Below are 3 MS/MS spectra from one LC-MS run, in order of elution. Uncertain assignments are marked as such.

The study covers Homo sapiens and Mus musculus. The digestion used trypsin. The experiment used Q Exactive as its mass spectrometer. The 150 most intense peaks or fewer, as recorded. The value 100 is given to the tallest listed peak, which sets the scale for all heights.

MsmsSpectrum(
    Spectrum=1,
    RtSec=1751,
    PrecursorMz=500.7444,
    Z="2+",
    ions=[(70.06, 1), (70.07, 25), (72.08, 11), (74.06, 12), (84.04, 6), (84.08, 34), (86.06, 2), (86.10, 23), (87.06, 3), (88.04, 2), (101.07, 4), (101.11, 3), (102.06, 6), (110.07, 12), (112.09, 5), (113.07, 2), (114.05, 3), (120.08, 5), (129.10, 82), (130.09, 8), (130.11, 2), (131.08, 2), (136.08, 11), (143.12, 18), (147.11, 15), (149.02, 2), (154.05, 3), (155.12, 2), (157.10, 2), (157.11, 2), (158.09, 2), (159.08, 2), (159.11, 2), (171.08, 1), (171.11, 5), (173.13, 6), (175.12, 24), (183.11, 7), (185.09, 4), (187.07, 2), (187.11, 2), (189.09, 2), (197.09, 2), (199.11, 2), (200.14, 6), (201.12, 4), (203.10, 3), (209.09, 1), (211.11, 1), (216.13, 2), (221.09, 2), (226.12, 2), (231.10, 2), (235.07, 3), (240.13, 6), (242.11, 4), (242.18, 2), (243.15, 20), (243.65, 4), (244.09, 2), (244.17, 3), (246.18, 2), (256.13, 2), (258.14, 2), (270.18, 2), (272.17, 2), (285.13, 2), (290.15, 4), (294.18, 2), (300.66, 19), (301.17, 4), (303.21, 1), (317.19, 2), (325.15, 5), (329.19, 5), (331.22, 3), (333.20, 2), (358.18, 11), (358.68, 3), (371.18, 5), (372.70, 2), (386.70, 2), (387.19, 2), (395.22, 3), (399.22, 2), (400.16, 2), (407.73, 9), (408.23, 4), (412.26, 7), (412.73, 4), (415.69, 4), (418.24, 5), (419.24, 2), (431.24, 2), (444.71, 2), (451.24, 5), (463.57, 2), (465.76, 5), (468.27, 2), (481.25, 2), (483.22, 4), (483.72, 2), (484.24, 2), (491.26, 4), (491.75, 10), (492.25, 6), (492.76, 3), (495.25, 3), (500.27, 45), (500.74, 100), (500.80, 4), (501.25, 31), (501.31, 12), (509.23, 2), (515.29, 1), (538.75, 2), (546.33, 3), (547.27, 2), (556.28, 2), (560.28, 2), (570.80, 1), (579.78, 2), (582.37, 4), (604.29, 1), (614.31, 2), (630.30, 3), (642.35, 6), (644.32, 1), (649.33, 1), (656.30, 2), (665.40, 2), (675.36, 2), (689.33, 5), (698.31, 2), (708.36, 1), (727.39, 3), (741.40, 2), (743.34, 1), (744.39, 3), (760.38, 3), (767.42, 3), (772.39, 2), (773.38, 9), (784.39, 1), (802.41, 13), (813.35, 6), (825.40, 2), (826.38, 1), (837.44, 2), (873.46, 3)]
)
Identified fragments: y1 (175.12), y5 (614.31), y6 (743.34), b2 (258.14), b3 (387.19), b7 (826.38), y1-18 (157.11), y1-17 (158.09), b2-18 (240.13), a1 (101.11), precursor(2+) (500.74), imm. E-18 (84.04), imm. K-17 (84.08), imm. Q (101.07), imm. E (102.06), imm. H (110.07), imm. R-17 (112.09), precursor(2+) 13C (501.25)
Leading candidate: KEESSQHR (0.80)

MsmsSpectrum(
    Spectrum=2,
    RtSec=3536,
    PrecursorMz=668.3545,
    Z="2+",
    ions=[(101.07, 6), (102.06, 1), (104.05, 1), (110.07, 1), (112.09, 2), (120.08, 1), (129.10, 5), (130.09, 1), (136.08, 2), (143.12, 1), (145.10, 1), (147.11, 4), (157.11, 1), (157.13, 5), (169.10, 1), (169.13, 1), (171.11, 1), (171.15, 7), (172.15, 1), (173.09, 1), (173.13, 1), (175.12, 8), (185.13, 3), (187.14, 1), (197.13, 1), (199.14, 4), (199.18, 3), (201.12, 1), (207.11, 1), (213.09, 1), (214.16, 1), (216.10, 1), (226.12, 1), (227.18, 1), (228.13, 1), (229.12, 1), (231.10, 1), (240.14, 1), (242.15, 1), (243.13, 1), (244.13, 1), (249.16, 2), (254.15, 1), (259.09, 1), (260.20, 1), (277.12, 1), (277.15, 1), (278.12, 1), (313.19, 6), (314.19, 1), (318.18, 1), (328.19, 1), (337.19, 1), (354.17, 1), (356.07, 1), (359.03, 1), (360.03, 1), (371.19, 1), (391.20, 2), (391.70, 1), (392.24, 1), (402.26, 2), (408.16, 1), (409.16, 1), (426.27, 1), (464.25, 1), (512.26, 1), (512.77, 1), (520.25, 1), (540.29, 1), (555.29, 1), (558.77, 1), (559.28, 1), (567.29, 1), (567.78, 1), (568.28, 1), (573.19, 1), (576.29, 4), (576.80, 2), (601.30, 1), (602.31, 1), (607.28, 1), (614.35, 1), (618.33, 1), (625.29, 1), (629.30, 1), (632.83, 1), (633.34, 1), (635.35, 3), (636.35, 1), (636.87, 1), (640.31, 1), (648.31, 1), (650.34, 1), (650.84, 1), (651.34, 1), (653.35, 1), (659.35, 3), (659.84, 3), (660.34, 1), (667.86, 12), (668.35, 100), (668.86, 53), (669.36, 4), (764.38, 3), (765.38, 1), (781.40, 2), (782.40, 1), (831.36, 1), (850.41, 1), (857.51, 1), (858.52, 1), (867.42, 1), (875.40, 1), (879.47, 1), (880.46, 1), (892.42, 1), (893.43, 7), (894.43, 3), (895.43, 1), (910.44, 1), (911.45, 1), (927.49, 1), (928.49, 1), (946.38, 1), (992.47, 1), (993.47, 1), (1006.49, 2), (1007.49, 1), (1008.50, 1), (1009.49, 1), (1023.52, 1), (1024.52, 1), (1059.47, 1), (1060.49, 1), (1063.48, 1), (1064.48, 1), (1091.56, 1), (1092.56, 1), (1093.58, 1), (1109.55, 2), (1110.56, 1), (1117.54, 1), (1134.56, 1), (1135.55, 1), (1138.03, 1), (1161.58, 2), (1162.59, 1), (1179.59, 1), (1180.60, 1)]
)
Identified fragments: y1 (175.12), y3 (402.26), y5 (618.33), y6 (781.40), y6(2+) (391.20), y7 (910.44), y8 (1023.52), y8(2+) (512.26), y9(2+) (576.29), y10(2+) (632.83), b2 (185.13), b3 (313.19), b4 (426.27), b10 (1161.58), y1-18 (157.11), y5-17 (601.30), y7-18 (892.42), y8-17 (1006.49), y9-17 (1134.56), y9-18(2+) (567.29), y9-17(2+) (567.78), a2 (157.13), precursor-18(2+) (659.35), precursor-17(2+) (659.84), precursor(2+) (668.35), int(QLE) (371.19), imm. Q (101.07), imm. E (102.06), imm. R-17 (112.09), imm. Y (136.08), b3 13C (314.19), y6(2+) 13C (391.70), y9-17(2+) 13C (568.28), y9(2+) 13C (576.80), y5-17 13C (602.31), y10(2+) 13C (633.34), precursor(2+) 13C (668.86), precursor(2+) 13C2 (669.36), y6 13C (782.40), y7 13C (911.45), y8-17 13C (1007.49), y8-17 13C2 (1008.50), y8 13C (1024.52), b10 13C (1162.59)
Leading candidate: AIQLEYSEARR (0.99)

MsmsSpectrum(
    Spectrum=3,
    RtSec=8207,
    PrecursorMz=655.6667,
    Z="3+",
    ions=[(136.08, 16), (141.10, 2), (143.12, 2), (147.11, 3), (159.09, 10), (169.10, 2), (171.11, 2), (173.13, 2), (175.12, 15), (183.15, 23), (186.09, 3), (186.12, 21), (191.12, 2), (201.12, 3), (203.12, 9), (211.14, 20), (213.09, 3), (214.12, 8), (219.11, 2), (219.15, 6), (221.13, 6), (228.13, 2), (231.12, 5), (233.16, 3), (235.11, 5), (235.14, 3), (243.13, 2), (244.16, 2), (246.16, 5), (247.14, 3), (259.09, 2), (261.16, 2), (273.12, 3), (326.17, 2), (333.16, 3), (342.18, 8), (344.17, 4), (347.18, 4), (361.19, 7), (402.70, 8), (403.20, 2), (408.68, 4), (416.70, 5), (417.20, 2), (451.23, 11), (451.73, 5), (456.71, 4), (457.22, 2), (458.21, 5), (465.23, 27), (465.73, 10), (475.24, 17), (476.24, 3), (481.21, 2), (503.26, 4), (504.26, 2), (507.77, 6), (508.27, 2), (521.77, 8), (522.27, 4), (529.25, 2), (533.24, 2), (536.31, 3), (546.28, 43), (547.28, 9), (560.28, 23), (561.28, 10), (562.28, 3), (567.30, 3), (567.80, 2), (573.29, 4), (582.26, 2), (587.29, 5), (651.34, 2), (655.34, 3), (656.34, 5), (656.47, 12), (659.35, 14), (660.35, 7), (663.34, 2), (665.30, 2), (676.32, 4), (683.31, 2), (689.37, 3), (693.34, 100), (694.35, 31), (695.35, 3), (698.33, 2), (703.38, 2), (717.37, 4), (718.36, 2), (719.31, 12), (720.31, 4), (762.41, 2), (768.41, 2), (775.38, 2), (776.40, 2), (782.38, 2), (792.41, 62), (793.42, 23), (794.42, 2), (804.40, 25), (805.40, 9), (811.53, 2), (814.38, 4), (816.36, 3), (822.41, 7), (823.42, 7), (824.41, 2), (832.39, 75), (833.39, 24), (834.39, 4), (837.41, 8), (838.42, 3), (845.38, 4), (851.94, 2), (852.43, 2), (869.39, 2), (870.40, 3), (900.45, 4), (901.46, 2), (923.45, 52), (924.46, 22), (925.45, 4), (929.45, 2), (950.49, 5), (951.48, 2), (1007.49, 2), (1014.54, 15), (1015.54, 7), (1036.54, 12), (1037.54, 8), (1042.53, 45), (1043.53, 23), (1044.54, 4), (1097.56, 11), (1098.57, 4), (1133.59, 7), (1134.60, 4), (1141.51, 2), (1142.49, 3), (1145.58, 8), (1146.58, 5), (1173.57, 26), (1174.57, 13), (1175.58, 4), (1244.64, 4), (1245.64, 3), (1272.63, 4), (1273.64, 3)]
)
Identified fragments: y1 (175.12), y3 (475.24), y4 (546.28), y5 (693.34), y5(2+) (347.18), y6 (792.41), y7 (923.45), y8 (1036.54), y9 (1133.59), y9(2+) (567.30), y14(2+) (851.94), b4 (533.24), b6 (719.31), b7 (832.39), b7(2+) (416.70), b8 (929.45), b8(2+) (465.23), b9 (1042.53), b9(2+) (521.77), b10 (1173.57), b10(2+) (587.29), b11 (1272.63), y2-17 (344.17), y3-17 (458.21), y4-17 (529.25), y5-17 (676.32), y6-17 (775.38), b7-18 (814.38), b8-17(2+) (456.71), a2 (235.11), a7 (804.40), a9 (1014.54), a10 (1145.58), a11 (1244.64), int(GL-28) (143.12), int(GL) (171.11), int(LP-28) (183.15), int(AN) (186.09), int(FA-28) (191.12), int(MV-28) (203.12), int(LP) (211.14), int(FA) (219.11), int(VF-28) (219.15), int(MV) (231.12), int(VF) (247.14), int(FAN) (333.16), int(PLM) (342.18), int(NREG) (457.22), imm. W (159.09), b7(2+) 13C (417.20), b8(2+) 13C (465.73), y3 13C (476.24), b9(2+) 13C (522.27), y4 13C (547.28), y9(2+) 13C (567.80), y5 13C (694.35), y5 13C2 (695.35), b6 13C (720.31), y6 13C (793.42), y6 13C2 (794.42), a7 13C (805.40), b7 13C (833.39), b7 13C2 (834.39), y14(2+) 13C (852.43), y7 13C (924.46), y7 13C2 (925.45), a9 13C (1015.54), y8 13C (1037.54), b9 13C (1043.53), b9 13C2 (1044.54), y9 13C (1134.60), a10 13C (1146.58), b10 13C (1174.57), b10 13C2 (1175.58), a11 13C (1245.64), b11 13C (1273.64)
Leading candidate: DFNREGLPLMVFANWR (0.99)